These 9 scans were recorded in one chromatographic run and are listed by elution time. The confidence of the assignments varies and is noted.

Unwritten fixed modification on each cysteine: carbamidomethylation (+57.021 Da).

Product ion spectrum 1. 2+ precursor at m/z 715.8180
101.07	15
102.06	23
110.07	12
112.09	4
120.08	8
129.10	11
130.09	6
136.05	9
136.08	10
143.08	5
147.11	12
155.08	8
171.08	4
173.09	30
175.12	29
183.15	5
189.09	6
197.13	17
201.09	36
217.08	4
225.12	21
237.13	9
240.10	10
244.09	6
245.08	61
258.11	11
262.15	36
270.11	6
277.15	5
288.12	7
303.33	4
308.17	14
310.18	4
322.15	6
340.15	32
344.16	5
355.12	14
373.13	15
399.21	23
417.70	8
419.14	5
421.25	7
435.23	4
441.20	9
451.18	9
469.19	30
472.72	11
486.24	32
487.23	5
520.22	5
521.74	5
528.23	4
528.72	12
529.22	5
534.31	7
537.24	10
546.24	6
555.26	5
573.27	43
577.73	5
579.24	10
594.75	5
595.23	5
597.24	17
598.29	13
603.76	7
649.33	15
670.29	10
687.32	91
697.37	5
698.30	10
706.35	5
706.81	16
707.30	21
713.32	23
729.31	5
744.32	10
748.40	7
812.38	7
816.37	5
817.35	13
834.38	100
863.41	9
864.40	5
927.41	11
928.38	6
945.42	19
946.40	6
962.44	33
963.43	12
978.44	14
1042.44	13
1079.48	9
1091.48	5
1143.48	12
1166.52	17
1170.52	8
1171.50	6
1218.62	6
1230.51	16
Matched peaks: 175.12 y1 +R; 262.15 y2 +S; 399.21 y3 +H; 486.24 y4 +S; 573.27 y5 +S; 687.32 y6 +N; 344.16 y6²⁺; 834.38 y7 +F; 417.70 y7²⁺; 962.44 y8 +Q; 1091.48 y9 +E; 546.24 y9²⁺; 603.76 y10²⁺ +D; 225.12 b2 +Q(-17.03)L; 340.15 b3 +D; 469.19 b4 +E; 597.24 b5 +Q; 744.32 b6 +F; 555.26 y5-H2O; 670.29 y6-NH3; 816.37 y7-H2O; 817.35 y7-NH3; 945.42 y8-NH3; 472.72 y8-H2O²⁺; 537.24 y9-H2O²⁺; 594.75 y10-H2O²⁺; 451.18 b4-H2O; 579.24 b5-H2O; 197.13 a2; 441.20 a4; 706.81 p-H2O²⁺; 707.30 p-NH3²⁺; 217.08 internal-DE-CO; 240.10 internal-EQ-H2O; 245.08 internal-DE; 258.11 internal-EQ; 355.12 internal-DEQ-H2O; 373.13 internal-DEQ; 101.07 imm(Q); 102.06 imm(E); 110.07 imm(H); 112.09 imm(R-NH3); 120.08 imm(F)
Hits: {"Q(-17.03)LDEQFNSSHSR": "75%", "anything else": "25%"}
Precursor neutral mass: 1429.621 Da

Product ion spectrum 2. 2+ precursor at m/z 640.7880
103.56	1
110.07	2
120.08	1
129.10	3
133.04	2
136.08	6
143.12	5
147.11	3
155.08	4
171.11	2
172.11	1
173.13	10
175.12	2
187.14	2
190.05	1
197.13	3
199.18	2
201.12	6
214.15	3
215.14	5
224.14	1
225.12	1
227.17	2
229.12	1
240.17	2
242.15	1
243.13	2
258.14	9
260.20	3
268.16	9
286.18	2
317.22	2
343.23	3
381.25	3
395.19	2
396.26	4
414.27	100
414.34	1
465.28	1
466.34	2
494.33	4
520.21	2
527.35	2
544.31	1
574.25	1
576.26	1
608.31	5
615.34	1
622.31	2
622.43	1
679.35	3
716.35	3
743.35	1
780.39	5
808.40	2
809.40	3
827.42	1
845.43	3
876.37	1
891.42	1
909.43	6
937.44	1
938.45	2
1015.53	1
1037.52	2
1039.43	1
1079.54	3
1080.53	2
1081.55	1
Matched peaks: 520.21 y4; 716.35 y6 +PV; 876.37 y7 +C; 1039.43 y8 +Y; 242.15 b2 +QL; 224.14 b2-H2O; 225.12 b2-NH3; 743.35 b6-H2O; 214.15 a2; 110.07 imm(H); 133.04 imm(C(cam)); 136.08 imm(Y)
Hits: {"QLYCPVHNSY": "65%", "anything else": "35%"}
Precursor neutral mass: 1279.561 Da

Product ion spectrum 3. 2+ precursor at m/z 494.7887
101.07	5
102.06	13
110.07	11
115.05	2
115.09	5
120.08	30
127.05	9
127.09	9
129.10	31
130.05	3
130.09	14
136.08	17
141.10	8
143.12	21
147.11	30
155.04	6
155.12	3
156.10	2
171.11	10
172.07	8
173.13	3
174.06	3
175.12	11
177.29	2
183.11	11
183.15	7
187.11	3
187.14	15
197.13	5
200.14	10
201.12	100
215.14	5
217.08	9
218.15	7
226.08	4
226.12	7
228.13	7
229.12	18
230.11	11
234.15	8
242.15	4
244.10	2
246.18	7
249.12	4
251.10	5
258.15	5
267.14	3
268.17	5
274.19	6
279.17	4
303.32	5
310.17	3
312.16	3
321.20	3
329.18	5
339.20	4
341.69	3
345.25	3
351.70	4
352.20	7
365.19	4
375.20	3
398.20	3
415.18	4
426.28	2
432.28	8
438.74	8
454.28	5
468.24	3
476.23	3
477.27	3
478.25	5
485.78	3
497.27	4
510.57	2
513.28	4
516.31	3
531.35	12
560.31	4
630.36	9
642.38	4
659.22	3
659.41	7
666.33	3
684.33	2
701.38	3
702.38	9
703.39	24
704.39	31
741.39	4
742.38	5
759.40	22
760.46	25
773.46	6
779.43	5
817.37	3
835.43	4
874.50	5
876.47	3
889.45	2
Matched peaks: 147.11 y1 +K; 246.18 y2 +V; 345.25 y3 +V; 432.28 y4 +S; 531.35 y5 +V; 659.41 y6 +Q; 760.46 y7 +T; 229.12 b2 +DL; 129.10 y1-H2O; 130.09 y1-NH3; 642.38 y6-NH3; 321.20 y6-H2O²⁺; 312.16 b3-H2O; 201.12 a2; 485.78 p-H2O²⁺; 329.18 internal-TQV; 101.07 imm(Q)
Hits: {"DLTQVSVVK": "99%"}
Precursor neutral mass: 987.563 Da
Cleavage: one end was not made by the enzyme

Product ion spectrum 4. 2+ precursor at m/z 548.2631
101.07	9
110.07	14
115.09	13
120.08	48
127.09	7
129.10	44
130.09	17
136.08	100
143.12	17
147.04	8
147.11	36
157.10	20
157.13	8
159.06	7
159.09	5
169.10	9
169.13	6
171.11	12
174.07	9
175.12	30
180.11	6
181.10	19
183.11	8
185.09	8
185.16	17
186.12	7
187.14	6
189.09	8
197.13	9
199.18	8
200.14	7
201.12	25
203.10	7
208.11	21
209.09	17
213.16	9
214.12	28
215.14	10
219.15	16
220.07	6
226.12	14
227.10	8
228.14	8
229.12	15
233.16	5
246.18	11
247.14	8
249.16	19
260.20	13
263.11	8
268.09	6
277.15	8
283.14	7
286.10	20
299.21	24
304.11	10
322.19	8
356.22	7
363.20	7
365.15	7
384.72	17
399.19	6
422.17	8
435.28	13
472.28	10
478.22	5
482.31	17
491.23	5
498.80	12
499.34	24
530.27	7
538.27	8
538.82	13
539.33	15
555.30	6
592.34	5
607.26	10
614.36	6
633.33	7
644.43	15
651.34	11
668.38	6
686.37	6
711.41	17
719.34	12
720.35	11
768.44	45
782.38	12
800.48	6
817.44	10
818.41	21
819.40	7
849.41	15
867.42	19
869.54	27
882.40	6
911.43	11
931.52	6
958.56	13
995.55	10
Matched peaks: 175.12 y1 +R; 322.19 y2 +F; 538.27 y4 +DT; 651.34 y5 +I; 782.38 y6 +M; 911.43 y7 +E; 185.09 b2 +SP; 633.33 y5-H2O; 157.10 a2; 120.08 imm(F)
Hits: {"SPEMIDTFR": "80%", "anything else": "20%"}
Precursor neutral mass: 1094.512 Da

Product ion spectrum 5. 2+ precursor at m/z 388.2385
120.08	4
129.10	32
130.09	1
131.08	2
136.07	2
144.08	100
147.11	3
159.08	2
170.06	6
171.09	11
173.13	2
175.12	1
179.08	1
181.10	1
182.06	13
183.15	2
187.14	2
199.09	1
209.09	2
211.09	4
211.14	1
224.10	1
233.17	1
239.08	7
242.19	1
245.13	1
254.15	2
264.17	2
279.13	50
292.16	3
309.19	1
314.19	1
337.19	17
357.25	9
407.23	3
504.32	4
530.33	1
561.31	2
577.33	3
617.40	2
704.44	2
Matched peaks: 147.11 y1 +K; 357.25 y3 +PL; 504.32 y4 +F; 617.40 y5 +L; 704.44 y6 +S; 159.08 b2 +AS; 129.10 y1-H2O; 130.09 y1-NH3; 242.19 y2-H2O; 254.15 b3-H2O; 131.08 a2; 120.08 imm(F)
Hits: {"ASLFPLK": "90%"}
Taxon: Homo sapiens
Precursor neutral mass: 774.462 Da
Cleavage: one end was not made by the enzyme

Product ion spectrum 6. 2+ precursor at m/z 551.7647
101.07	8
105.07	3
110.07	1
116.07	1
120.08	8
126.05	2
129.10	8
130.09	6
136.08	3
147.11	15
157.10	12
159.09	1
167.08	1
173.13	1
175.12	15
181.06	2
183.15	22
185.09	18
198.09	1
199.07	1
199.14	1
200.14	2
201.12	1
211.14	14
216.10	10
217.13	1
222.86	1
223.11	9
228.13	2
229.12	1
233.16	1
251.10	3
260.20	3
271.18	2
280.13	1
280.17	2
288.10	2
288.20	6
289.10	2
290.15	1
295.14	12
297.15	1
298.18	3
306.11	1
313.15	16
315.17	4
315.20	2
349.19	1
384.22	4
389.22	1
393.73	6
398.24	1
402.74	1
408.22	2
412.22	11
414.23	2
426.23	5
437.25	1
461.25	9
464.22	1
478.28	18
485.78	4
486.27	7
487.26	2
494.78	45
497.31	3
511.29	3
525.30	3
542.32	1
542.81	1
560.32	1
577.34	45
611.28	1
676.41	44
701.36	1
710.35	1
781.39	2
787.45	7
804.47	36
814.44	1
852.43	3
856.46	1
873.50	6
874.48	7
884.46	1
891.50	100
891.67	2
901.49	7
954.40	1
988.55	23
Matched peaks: 147.11 y1 +K; 349.19 y3 +MA; 464.22 y4 +D; 611.28 y5 +F; 710.35 y6 +V; 781.39 y7 +A; 852.43 y8 +A; 251.10 b2 +SY; 129.10 y1-H2O; 130.09 y1-NH3; 200.14 y2-H2O; 201.12 y2-NH3; 223.11 a2; 120.08 imm(F); 136.08 imm(Y)
Hits: {"SYAAVFDMAK": "90%"}
Precursor neutral mass: 1101.515 Da
Cleavage: one end was not made by the enzyme

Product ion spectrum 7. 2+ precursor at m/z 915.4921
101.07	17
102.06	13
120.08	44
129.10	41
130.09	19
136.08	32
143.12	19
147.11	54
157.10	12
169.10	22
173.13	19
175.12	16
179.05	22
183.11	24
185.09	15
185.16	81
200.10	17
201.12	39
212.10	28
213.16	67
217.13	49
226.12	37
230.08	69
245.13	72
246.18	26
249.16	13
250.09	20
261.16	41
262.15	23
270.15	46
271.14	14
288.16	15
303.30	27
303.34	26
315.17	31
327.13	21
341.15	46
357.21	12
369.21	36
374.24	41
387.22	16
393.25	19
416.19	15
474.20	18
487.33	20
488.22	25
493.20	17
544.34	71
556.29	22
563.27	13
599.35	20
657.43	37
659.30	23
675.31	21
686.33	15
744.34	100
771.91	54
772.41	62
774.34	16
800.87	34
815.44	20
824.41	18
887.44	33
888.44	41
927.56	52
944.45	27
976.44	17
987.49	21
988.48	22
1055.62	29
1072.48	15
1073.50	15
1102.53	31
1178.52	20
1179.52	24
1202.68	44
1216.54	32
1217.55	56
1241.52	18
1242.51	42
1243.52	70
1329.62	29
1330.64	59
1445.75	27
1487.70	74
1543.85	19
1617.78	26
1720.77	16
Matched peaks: 147.11 y1 +K; 261.16 y2 +N; 374.24 y3 +L; 487.33 y4 +L; 544.34 y5 +G; 657.43 y6 +I; 927.56 y9 +GNV; 1055.62 y10 +Q; 1202.68 y11 +F; 771.91 y14²⁺ +PNE; 815.44 y15²⁺ +S; 201.12 b2 +VT; 288.16 b3 +S; 129.10 y1-H2O; 130.09 y1-NH3; 357.21 y3-NH3; 183.11 b2-H2O; 270.15 b3-H2O; 173.13 a2; 271.14 internal-GNV; 341.15 internal-PNE; 101.07 imm(Q); 102.06 imm(E); 120.08 imm(F); 772.41 y14²⁺ M+1
Hits: {"VTSPNEFQGNVIGLLNK": "99%"}
Precursor neutral mass: 1828.970 Da
Cleavage: one end was not made by the enzyme

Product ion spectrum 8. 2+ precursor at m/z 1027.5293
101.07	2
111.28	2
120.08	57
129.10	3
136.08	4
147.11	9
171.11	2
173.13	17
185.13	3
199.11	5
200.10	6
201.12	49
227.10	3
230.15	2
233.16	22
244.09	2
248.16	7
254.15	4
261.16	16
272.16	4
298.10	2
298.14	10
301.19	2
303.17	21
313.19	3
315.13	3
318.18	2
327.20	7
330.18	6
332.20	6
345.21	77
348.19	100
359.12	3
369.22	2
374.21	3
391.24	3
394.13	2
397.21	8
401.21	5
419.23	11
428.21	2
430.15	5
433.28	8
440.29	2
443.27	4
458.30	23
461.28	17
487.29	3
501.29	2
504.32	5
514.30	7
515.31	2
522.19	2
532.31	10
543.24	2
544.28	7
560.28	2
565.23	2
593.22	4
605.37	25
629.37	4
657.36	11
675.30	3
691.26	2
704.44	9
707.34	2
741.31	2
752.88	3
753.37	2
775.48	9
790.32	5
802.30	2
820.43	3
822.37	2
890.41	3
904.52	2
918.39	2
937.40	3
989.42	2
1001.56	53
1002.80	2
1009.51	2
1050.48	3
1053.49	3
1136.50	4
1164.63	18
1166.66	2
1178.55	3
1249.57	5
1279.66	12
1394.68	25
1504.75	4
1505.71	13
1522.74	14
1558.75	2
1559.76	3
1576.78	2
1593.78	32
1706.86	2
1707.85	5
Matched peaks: 147.11 y1 +K; 248.16 y2 +T; 345.21 y3 +P; 458.30 y4 +L; 605.37 y5 +F; 704.44 y6 +V; 775.48 y7 +A; 904.52 y8 +E; 1001.56 y9 +P; 501.29 y9²⁺; 1164.63 y10 +Y; 1279.66 y11 +D; 1394.68 y12 +D; 1522.74 y13 +Q; 1593.78 y14 +A; 1706.86 y15 +I; 201.12 b2 +SL; 348.19 b3 +F; 461.28 b4 +I; 532.31 b5 +A; 1053.49 b9; 129.10 y1-H2O; 230.15 y2-H2O; 327.20 y3-H2O; 440.29 y4-H2O; 1505.71 y13-NH3; 330.18 b3-H2O; 443.27 b4-H2O; 514.30 b5-H2O; 173.13 a2; 433.28 a4; 504.32 a5; 171.11 internal-AV; 185.13 internal-IA; 199.11 internal-PT; 200.10 internal-AQ; 227.10 internal-PE; 233.16 internal-LF-CO; 244.09 internal-QD; 261.16 internal-LF; 298.14 internal-PEA; 313.19 internal-IAQ; 315.13 internal-AQD; 318.18 internal-AVF; 332.20 internal-FIA; 359.12 internal-QDD; 394.13 internal-DDY; 397.21 internal-PEAV; 428.21 internal-IAQD; 430.15 internal-AQDD; 522.19 internal-QDDY; 544.28 internal-PEAVF; 657.36 internal-PEAVFL; 101.07 imm(Q); 120.08 imm(F); 136.08 imm(Y)
Hits: {"SLFIAQDDYPEAVFLPTK": "99%"}
Precursor neutral mass: 2053.044 Da
Cleavage: one end was not made by the enzyme

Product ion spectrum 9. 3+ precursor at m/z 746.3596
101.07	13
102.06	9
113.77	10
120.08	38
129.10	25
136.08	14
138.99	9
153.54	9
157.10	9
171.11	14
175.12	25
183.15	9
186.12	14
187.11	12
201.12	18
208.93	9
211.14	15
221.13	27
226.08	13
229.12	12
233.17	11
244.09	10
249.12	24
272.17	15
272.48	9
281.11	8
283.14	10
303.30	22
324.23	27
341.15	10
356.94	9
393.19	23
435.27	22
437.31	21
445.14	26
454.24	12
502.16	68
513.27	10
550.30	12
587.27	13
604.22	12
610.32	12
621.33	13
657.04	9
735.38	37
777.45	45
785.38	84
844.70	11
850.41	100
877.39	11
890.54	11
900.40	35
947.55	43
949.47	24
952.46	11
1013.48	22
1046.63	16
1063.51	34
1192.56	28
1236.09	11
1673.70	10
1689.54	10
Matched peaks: 175.12 y1 +R; 272.17 y2 +P; 587.27 y5 +GEE; 785.38 y7 +PT; 393.19 y7²⁺; 900.40 y8 +D; 1013.48 y9 +L; 249.12 b2 +TF; 877.39 b8; 221.13 a2; 102.06 imm(E); 120.08 imm(F)
Hits: {"TFVDLGDEFTVLDPTGEEPR": "90%"}
Precursor neutral mass: 2236.057 Da
Cleavage: one end was not made by the enzyme

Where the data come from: The protease here was trypsin. How were the ions fragmented? By HCD.